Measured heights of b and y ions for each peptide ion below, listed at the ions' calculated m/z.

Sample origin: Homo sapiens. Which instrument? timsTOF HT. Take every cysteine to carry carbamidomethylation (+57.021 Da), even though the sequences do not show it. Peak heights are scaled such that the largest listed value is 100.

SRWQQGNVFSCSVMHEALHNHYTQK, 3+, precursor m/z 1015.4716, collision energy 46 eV
244.140 43 b2
275.171 24 y2
376.219 61 y3
430.220 71 b3
478.738 84 b8^2
539.282 34 y4
552.273 62 b9^2
558.278 43 b4
676.341 71 y5
686.337 41 b5
689.337 58 y11^2
719.320 62 b12^2
743.358 26 b6
754.857 53 y12^2
790.384 100 y6
804.391 40 y13^2
847.907 62 y14^2
857.401 37 b7
902.904 66 b15^2
927.443 80 y7
927.922 59 y15^2
956.470 47 b8
967.425 81 b16^2
971.438 77 y16^2
1002.944 59 b17^2
1040.527 33 y8
1044.973 23 y17^2
1059.486 79 b18^2
1103.538 28 b9
1111.564 67 y9
1128.015 40 b19^2
1180.039 50 y20^2
1185.037 41 b20^2
1190.570 59 b10
1240.607 25 y10
1253.566 77 b21^2
1308.098 47 y22^2
1335.098 71 b22^2
1377.666 32 y11
1385.622 25 b23^2
1437.633 24 b12
1536.701 40 b13

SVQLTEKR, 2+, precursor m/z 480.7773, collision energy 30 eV
303.214 30 y2
315.166 21 b3
432.257 11 y3
533.304 100 y4
646.388 94 y5
774.447 79 y6
873.515 9 y7

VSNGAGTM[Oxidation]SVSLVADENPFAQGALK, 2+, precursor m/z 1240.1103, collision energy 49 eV
260.197 22 y2
388.255 34 y4
429.209 22 b5
486.231 20 b6
516.314 17 y5
587.278 26 b7
587.351 30 y6
734.314 27 b8
734.420 27 y7
821.346 13 b9
831.472 28 y8
920.414 34 b10
945.515 21 y9
1007.446 59 b11
1074.558 27 y10
1120.530 22 b12
1189.585 18 y11
1219.599 40 b13
1260.622 88 y12
1290.636 17 b14
1359.690 100 y13
1405.663 15 b15
1472.774 17 y14
1559.806 26 y15

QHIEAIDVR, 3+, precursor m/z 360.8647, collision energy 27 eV
266.125 100 b2
274.187 83 y2
379.209 66 b3
389.214 33 y3
508.251 31 b4
573.336 31 y5
579.289 50 b5
702.378 46 y6

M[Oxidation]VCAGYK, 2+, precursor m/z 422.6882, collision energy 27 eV
247.111 31 b2
367.198 61 y3
407.142 36 b3
438.235 100 y4
535.200 29 b5
598.265 40 y5
697.334 48 y6

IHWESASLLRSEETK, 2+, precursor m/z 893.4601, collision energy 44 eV
248.160 57 y2
251.150 100 b2
377.203 45 y3
437.230 72 b3
566.272 97 b4
593.278 48 y5
653.304 78 b5
724.341 52 b6
749.379 49 y6
862.463 67 y7
975.547 43 y8
1037.542 50 b9
1062.579 65 y9
1133.616 47 y10
1193.643 36 b10
1220.648 51 y11
1349.691 29 y12
1409.717 43 b12
1535.770 40 y13

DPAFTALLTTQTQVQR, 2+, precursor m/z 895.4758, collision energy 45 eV
213.087 37 b2
284.124 32 b3
303.178 88 y2
431.193 31 b4
530.305 25 y4
532.240 53 b5
603.277 32 b6
631.352 40 y5
716.361 65 b7
759.411 58 y6
829.445 49 b8
860.458 66 y7
930.493 34 b9
961.506 62 y8
1074.590 100 y9
1187.674 61 y10
1258.711 39 y11
1359.759 35 y12
1506.828 30 y13
1577.865 26 y14

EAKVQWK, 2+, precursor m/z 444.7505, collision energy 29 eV
333.192 100 y2
428.250 79 b4
461.251 52 y3
560.319 96 y4
688.414 68 y5

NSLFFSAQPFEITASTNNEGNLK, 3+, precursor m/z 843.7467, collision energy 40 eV
315.166 72 b3
431.261 41 y4
462.235 60 b4
609.303 32 b5
631.323 53 y12^2
674.347 39 y6
767.372 33 b7
769.378 100 y14^2
788.390 56 y7
881.934 53 y16^2
889.437 37 y8
895.431 60 b8
976.469 27 y9
1047.506 29 y10
1108.037 44 y20^2
1139.552 25 b10
1148.554 40 y11
1261.638 44 y12

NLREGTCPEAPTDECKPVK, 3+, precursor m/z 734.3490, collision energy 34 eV
343.234 79 y3
529.240 100 b9^2
537.268 64 y9^2
564.759 20 b10^2
572.787 45 y10^2
613.285 67 b11^2
671.347 26 b6
685.835 62 y12^2
760.402 43 y6
831.378 54 b7
875.429 37 y7
976.477 47 y8
1073.530 47 y9
1128.510 40 b10

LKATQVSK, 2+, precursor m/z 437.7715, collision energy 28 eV
313.223 19 b3
333.213 30 y3
461.272 17 y4
542.330 34 b5
562.320 35 y5
633.357 100 y6
641.398 21 b6
761.452 19 y7